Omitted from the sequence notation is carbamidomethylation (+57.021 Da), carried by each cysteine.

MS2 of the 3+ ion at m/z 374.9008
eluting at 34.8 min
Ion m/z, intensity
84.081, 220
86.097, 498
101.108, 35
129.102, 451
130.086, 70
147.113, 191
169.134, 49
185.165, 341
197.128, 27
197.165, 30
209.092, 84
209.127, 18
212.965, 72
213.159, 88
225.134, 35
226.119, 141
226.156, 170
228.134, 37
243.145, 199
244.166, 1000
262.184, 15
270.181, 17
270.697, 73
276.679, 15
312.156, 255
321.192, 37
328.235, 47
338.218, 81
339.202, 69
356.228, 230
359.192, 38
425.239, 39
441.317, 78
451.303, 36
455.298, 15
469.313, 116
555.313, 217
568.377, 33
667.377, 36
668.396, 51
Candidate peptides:
1. VLNKIPVDPK (0.99)
Mods: none
Elemental formula: C52H91N13O14
Calculated mass: 1121.6808 Da
Share of listed intensity explained: 83%
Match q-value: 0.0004
Source protein: Uncharacterized protein (DPMN_145644, A0A9D4J1D9)
Measured neutral mass: 1121.681 Da
Order not fixed by the main ion series: V1-L2, N3-K4, P6-V7
Peak annotations:
| m/z | ion |
|---|---|
| 147.11 | y1 +K |
| 244.17 | y2 +P |
| 359.19 | y3 +D |
| 555.31 | y5 +PV |
| 668.40 | y6 +I |
| 213.16 | b2 +VL |
| 455.30 | b4 +NK |
| 568.38 | b5 +I |
| 129.10 | y1-18 |
| 130.09 | y1-17 |
| 226.16 | y2-18 |
| 185.17 | a2 |
| 169.13 | internal PV-28 |
| 197.13 | internal PV |
| 228.13 | internal LN |
| 243.15 | internal NK |
| 312.16 | internal PVD |
| 356.23 | internal LNK |
| 425.24 | internal IPVD |
| 469.31 | internal LNKI |
| 84.08 | imm. K-17 |
| 86.10 | imm. L/I |
| 101.11 | imm. K |

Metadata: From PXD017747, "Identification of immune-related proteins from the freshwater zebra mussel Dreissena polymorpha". The origin of the sample is Dreissena polymorpha. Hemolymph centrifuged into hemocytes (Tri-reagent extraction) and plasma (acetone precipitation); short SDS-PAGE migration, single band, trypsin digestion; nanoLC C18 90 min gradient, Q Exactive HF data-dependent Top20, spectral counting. Cleaved with trypsin. Instrument = Q Exactive HF.